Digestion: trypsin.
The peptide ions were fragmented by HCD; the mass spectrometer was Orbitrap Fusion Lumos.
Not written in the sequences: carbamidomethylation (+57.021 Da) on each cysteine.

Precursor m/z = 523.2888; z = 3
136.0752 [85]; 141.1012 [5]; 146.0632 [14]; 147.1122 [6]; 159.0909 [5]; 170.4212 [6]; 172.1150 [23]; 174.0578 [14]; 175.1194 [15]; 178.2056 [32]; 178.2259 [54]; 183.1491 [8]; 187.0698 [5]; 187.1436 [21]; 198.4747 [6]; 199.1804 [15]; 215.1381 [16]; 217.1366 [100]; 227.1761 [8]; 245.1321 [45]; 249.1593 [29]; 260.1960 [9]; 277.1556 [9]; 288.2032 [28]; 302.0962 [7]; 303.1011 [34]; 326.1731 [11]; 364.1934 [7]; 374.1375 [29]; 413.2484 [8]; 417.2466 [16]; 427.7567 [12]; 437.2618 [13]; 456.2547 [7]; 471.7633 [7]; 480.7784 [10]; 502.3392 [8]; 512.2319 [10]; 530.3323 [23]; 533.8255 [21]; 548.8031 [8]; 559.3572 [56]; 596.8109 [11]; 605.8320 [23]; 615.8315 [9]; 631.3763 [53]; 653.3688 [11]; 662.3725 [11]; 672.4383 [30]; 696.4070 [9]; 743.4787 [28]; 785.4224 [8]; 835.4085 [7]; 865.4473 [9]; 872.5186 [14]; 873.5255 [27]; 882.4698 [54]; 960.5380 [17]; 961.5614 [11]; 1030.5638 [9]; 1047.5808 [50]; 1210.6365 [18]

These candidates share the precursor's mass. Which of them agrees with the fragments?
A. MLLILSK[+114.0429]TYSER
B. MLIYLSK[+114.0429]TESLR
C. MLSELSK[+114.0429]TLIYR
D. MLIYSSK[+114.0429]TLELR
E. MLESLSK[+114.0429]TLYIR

Option D, MLIYSSK[+114.0429]TLELR. Matches (b and y ions) = 5 for A, 7 for B, 4 for C, 14 for D and 4 for E.

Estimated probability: 99%
Peak annotations:
mz,ion
175.1194,y(1)
288.2032,y(2)
417.2466,y(3)
530.3323,y(4)
631.3763,y(5)
873.5255,y(6)
437.2618,y(6) 2+
960.5380,y(7)
480.7784,y(7) 2+
1047.5808,y(8)
1210.6365,y(9)
605.8320,y(9) 2+
662.3725,y(10) 2+
245.1321,b(2)
1030.5638,y(8)-NH3
653.3688,y(10)-H2O 2+
217.1366,a(2)
187.1436,int(TL-CO)
199.1804,int(LI-CO)
215.1381,int(TL)
227.1761,int(LI)
249.1593,int(IY-CO)
277.1556,int(IY)
136.0752,imm(Y)